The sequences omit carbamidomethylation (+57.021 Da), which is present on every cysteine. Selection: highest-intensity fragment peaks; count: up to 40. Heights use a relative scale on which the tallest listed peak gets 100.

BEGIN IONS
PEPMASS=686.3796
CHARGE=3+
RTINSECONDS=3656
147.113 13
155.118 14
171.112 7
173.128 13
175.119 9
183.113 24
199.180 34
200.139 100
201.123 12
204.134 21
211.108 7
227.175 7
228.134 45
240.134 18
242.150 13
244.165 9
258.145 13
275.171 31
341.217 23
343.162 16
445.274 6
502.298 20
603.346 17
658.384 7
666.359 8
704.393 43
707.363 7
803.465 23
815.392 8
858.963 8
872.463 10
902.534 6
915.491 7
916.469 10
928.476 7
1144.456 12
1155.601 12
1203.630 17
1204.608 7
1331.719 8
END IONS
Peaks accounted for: 147.113 is y(1) +K, 204.134 is y(2) +G, 275.171 is y(3) +A, 445.274 is y(5) +GI, 502.298 is y(6) +G, 603.346 is y(7) +T, 704.393 is y(8) +T, 803.465 is y(9) +V, 902.534 is y(10) +V, 1203.630 is y(13) +GDE, 1331.719 is y(14) +K, 666.359 is y(14)^2, 858.963 is y(18)^2, 915.491 is y(19)^2 +L, 228.134 is b(2) +NL, 341.217 is b(3) +L, 1155.601 is b(11), 258.145 is y(3)-NH3, 211.108 is b(2)-NH3, 200.139 is a(2), 171.112 is int LG, 173.128 is int SL-CO, 183.113 is int SL-H2O, 199.180 is int LL-CO, 201.123 is int SL, 227.175 is int LL, 242.150 is int LQ
Peptide matches:
1) NLLGSLQKGDEVVTTGGIAGK (confidence 99%)
Cleavages seen: 13 of 20; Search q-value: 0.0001

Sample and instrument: Protein cleavage by trypsin. Precursors were fragmented using HCD; instrument: Q Exactive.